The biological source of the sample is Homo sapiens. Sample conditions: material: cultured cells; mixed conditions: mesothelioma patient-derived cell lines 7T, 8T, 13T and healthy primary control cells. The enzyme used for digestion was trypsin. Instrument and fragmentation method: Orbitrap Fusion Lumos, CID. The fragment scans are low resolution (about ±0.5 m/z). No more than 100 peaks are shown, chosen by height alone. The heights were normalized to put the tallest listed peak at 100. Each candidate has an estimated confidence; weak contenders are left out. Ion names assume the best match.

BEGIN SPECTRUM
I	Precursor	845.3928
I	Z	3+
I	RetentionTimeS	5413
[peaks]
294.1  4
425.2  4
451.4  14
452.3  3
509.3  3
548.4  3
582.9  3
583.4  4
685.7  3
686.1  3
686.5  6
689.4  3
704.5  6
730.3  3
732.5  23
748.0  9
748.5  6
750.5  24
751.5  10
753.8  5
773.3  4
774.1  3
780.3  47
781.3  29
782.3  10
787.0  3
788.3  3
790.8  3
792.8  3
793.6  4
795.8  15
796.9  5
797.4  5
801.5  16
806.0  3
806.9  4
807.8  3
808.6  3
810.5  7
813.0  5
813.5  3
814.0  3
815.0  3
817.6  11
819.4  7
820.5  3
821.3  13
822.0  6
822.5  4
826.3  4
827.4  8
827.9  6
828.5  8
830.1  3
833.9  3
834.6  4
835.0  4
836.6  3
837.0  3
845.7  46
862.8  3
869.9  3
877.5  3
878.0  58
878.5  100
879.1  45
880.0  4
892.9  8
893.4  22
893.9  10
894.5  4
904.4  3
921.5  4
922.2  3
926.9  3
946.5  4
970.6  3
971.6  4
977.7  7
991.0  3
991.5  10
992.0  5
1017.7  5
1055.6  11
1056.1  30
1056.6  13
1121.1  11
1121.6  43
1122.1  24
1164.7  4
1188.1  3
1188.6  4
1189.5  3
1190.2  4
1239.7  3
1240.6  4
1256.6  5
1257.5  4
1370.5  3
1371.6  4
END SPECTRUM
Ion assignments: 294.1 = y2 | 425.2 = y3 | 780.3 = y6 | 893.4 = y7 | 1256.6 = y10 | 1370.5 = y11 | 750.5 = b4 | 904.4 = b6 | 1017.7 = b7 | 1164.7 = b8 | 821.3 = b12^2 | 878.0 = b13^2 | 991.5 = b15^2 | 1055.6 = b16^2 | 1121.1 = b17^2 | 732.5 = b4-H2O | 748.0 = b11-H2O^2 | 751.5 = b4 M+1 | 781.3 = y6 M+1 | 1257.5 = y10 M+1
ID: (+304.21)-QMSVPGIFNPHEIPEEMC(+57.02)D - 0.99
Modified residues: a TMTpro tag on the N-terminus and carbamidomethylation on C18 | Formula: C103[13C]7H169N25[15N]2O35S3 | Error: -1.8 ppm | Matched intensity: 32% | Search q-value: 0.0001 | Organism: Homo sapiens | Precursor neutral mass: 2533.157 Da